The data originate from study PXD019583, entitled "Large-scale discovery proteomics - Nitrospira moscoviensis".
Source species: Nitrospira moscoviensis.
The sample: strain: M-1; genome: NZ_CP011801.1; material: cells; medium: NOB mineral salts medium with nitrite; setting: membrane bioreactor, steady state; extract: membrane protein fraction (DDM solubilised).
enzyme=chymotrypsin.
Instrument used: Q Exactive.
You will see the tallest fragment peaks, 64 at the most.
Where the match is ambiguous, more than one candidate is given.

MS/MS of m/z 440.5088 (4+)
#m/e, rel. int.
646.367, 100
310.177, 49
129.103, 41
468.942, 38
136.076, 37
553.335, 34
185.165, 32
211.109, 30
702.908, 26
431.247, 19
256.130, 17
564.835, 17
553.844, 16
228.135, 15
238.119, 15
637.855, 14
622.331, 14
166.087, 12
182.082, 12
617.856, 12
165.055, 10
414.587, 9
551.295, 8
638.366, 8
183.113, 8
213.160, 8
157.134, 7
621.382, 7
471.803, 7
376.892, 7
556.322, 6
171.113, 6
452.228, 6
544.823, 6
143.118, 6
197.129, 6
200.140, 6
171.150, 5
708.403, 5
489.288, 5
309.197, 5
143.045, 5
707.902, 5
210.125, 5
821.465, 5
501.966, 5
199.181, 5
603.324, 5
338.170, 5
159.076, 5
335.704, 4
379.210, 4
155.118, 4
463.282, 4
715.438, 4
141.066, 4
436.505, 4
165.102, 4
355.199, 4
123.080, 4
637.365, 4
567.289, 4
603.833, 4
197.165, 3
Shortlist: {"[Formyl]-NLVLGEKRAKAVRNY": "fair"}
Observed mass: 1758.006 Da
Peak identities:
mz,ion
646.367,y11 2+
468.942,y12 3+
136.076,Imm-Y
553.335,y9 2+
185.165,internal LV-CO
702.908,y12 2+
431.247,y11 3+
256.130,b2
228.135,a2
238.119,b2-H2O
637.855,y11-NH3 2+
622.331,y5
182.082,y1
617.856,y10 2+
551.295,y4
213.160,internal LV
171.113,internal LG
452.228,y3
544.823,y9-NH3 2+
143.118,internal LG-CO
200.140,internal AK
489.288,y8 2+
143.045,b1
821.465,y7
501.966,y13 3+
338.170,b3-NH3
355.199,b3
637.365,y11-H2O 2+